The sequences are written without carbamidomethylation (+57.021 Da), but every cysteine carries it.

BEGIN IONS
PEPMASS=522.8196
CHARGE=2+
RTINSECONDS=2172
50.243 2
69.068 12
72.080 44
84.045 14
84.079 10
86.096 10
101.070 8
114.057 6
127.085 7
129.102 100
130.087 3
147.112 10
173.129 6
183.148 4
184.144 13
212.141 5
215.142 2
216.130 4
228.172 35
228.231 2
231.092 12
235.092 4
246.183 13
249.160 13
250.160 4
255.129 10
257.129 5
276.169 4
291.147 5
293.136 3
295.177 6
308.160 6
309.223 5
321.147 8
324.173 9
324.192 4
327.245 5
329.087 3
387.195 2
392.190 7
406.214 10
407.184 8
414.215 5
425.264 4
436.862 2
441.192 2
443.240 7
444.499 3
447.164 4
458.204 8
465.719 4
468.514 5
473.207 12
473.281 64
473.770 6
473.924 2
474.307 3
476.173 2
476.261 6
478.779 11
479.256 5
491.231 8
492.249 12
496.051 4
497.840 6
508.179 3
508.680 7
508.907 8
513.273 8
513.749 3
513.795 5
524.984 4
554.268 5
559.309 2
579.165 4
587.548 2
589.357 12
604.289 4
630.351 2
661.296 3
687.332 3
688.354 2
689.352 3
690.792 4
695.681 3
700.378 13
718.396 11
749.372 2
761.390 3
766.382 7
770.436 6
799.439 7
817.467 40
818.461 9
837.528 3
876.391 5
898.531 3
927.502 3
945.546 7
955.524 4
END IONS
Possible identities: {"VKVEITEVK": "near certain, 99%"}
Monoisotopic mass: 1043.6227 Da; Intensity explained: 48%; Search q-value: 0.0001; From protein: Deoxyribonuclease (HFX_0728, I3R2J1); Position in protein: 113-121; Precursor neutral mass: 1043.625 Da; Stretches of unproven order: I5-E7
Marked peaks:
y1-H2O	129.102
y8^2	473.281
V immonium	72.080
y7	817.467
b2	228.172
E-H2O immonium	84.045
y6-H2O	700.378
y2	246.183
y5	589.357
y6	718.396
L/I immonium	86.096
y1	147.112
K-NH3 immonium	84.079
y8	945.546
y5^2	295.177
b3-H2O	309.223
b3	327.245
b8	898.531
y1-NH3	130.087

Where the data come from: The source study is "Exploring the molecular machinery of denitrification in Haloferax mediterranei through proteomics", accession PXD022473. Biological source: Haloferax mediterranei ATCC 33500. Proteins were subjected to digestion with trypsin. Fragmentation used: CID.